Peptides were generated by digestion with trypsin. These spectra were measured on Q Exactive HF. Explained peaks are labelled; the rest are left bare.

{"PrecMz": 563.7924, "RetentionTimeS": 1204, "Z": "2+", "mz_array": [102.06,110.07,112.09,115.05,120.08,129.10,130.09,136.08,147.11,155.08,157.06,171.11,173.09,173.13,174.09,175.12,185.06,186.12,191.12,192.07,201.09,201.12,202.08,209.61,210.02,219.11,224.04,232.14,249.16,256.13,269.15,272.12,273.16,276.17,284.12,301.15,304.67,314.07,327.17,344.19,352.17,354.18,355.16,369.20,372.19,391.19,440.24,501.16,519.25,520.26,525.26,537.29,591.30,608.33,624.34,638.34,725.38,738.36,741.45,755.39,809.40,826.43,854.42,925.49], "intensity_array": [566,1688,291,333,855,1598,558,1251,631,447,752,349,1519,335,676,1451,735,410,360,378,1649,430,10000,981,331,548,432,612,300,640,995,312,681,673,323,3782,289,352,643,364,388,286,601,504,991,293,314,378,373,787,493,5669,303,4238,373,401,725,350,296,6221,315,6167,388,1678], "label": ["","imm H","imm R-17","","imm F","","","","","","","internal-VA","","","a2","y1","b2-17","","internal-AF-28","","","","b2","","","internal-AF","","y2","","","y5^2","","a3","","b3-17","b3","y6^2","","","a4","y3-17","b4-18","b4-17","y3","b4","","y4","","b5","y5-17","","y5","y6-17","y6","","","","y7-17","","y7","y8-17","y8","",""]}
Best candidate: SNVAFAPAHGR
Confidence: 99%
Calculated mass: 1125.5679 Da
Error: +2.0 ppm
Explained intensity: 71%
Precursor neutral mass: 1125.570 Da
Residues the ladder does not order: S1-N2